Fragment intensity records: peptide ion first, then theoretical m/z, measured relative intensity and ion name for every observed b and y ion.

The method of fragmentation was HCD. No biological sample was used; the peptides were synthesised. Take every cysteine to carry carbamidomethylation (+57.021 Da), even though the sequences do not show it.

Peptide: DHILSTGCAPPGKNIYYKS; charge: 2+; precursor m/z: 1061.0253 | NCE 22
234.145 / 16% [y2]
253.093 / 13% [b2]
366.177 / 35% [b3]
397.208 / 18% [y3]
479.261 / 26% [b4]
560.271 / 22% [y4]
566.293 / 13% [b5]
862.925 / 23% [b16²⁺]
878.440 / 9% [y16²⁺]
884.393 / 9% [b8]
934.982 / 12% [y17²⁺]
944.457 / 36% [b17²⁺]
955.430 / 65% [b9]
1003.512 / 41% [y18²⁺]
1008.504 / 100% [b18²⁺]
1166.620 / 48% [y10]
1237.658 / 9% [y11]
1454.710 / 10% [y13]

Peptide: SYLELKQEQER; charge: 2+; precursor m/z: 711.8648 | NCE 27
175.119 / 19% [y1]
251.103 / 77% [b2]
304.162 / 7% [y2]
364.187 / 43% [b3]
409.212 / 7% [y6²⁺]
432.220 / 17% [y3]
465.754 / 22% [y7²⁺]
493.229 / 55% [b4]
530.275 / 27% [y8²⁺]
561.263 / 28% [y4]
586.817 / 100% [y9²⁺]
606.313 / 19% [b5]
624.809 / 1% [b10²⁺]
668.349 / 17% [y10²⁺]
689.321 / 91% [y5]
734.408 / 3% [b6]
817.416 / 77% [y6]
862.467 / 8% [b7]
930.500 / 52% [y7]
991.509 / 5% [b8]
1059.543 / 40% [y8]
1119.568 / 2% [b9]
1172.627 / 19% [y9]
1248.611 / 3% [b10]

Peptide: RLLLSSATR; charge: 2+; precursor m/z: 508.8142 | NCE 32
175.119 / 100% [y1]
270.192 / 7% [b2]
276.167 / 5% [y2]
347.204 / 3% [y3]
371.235 / 3% [b7²⁺]
383.277 / 8% [b3]
421.758 / 7% [b8²⁺]
434.236 / 6% [y4]
496.361 / 18% [b4]
521.268 / 26% [y5]
583.393 / 12% [b5]
634.352 / 27% [y6]
670.425 / 21% [b6]
741.462 / 46% [b7]
747.436 / 49% [y7]
842.509 / 40% [b8]
860.520 / 69% [y8]

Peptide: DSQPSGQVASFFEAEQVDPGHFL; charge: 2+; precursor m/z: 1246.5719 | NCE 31
203.066 / 2% [b2]
279.170 / 1% [y2]
331.125 / 4% [b3]
416.229 / 10% [y3]
428.178 / 2% [b4]
473.251 / 3% [y4]
515.210 / 1% [b5]
570.303 / 100% [y5]
572.231 / 1% [b6]
685.330 / 26% [y6]
700.290 / 11% [b7]
784.399 / 6% [y7]
799.358 / 15% [b8]
870.395 / 7% [b9]
912.457 / 7% [y8]
957.427 / 2% [b10]
1041.500 / 7% [y9]
1081.513 / 32% [y20²⁺]
1104.496 / 2% [b11]
1112.537 / 12% [y10]
1241.580 / 8% [y11]
1251.564 / 2% [b12]
1388.648 / 8% [y12]
1535.717 / 2% [y13]
1622.749 / 2% [y14]